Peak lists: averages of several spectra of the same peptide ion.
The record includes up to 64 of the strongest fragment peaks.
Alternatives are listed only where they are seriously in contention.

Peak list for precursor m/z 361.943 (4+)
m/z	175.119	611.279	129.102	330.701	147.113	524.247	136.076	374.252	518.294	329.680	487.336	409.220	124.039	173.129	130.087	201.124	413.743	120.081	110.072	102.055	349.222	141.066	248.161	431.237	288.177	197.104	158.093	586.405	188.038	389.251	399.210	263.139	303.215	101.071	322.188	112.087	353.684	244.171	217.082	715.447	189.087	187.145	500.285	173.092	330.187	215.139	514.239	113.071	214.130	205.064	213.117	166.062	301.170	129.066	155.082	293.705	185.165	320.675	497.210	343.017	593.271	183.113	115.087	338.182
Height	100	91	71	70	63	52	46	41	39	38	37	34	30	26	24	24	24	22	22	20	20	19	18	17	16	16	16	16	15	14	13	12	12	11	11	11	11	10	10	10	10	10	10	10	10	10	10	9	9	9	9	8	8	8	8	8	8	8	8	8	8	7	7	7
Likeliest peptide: GRGQDSEEVIAKR
ID confidence: 0.99
Close rivals: -
PTMs: none; Share of listed intensity explained: 29%; From protein: Guanylate kinase (gmk, P60546); Taxon: Escherichia coli
Peak identities: [(175.119, "y1"), (374.252, "y3"), (487.336, "y4"), (413.743, "y7-H2O²⁺"), (102.055, "immonium E"), (349.222, "y6-H2O²⁺"), (197.104, "b2-NH3"), (158.093, "y1-NH3"), (586.405, "y5"), (399.210, "b4"), (303.215, "y2"), (101.071, "immonium Q"), (112.087, "immonium R-NH3"), (244.171, "y4²⁺"), (715.447, "y6"), (514.239, "b5"), (214.130, "b2"), (293.705, "y5²⁺"), (497.210, "b5-NH3")]

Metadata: Sample organism: Escherichia coli. Precursor fragmentation: HCD.